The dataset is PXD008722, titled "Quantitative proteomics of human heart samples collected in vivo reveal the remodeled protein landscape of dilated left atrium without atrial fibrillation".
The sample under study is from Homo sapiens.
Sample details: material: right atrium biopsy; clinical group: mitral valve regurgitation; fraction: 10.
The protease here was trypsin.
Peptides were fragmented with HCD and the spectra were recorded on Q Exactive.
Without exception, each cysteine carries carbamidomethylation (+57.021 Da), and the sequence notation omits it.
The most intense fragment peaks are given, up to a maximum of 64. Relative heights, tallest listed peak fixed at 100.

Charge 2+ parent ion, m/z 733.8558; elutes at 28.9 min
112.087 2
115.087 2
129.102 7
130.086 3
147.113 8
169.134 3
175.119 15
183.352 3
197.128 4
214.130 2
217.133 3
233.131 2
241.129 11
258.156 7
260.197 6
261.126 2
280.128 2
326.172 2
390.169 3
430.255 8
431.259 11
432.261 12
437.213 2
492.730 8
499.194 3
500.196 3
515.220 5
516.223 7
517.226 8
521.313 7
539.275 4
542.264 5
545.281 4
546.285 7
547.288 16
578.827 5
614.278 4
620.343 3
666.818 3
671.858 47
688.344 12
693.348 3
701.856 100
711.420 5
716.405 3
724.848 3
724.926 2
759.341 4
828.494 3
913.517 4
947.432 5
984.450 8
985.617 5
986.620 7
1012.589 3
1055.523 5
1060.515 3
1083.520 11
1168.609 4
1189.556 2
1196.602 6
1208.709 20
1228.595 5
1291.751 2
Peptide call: M(+15.99)LELFEQNRDR, probability 0.90
Modified residues: oxidation on M1
Elemental formula: C61H99N19O21S
Calculated mass: 1465.6984 Da
Precursor error: -0.9 ppm
Explained intensity: 34%
Bonds covered: 4 of 10
Protein: Thymidine kinase 2, mitochondrial (TK2, O00142)
Location: 244-254
Taxon: Homo sapiens
Peak labels: 112.087 -> imm(R-NH3) | 175.119 -> y1 | 197.128 -> b2-CH4SO | 233.131 -> a2 | 261.126 -> b2 | 326.172 -> b3-CH4SO | 390.169 -> b3 | 539.275 -> y8^2 | 688.344 -> y5 | 701.856 -> precursor-CH4SO^2 | 724.848 -> precursor-H2O^2 | 947.432 -> y7-NH3 | 1060.515 -> y8-NH3 | 1189.556 -> y9-NH3 | 1228.595 -> b10-CH4SO
Apparently also in the isolation window: TRPVVAAGAVGLAQR (2+), giving 258.156 -> b2 | 913.517 -> y10 | 1012.589 -> y11 | 1208.709 -> y13 | 1291.751 -> b14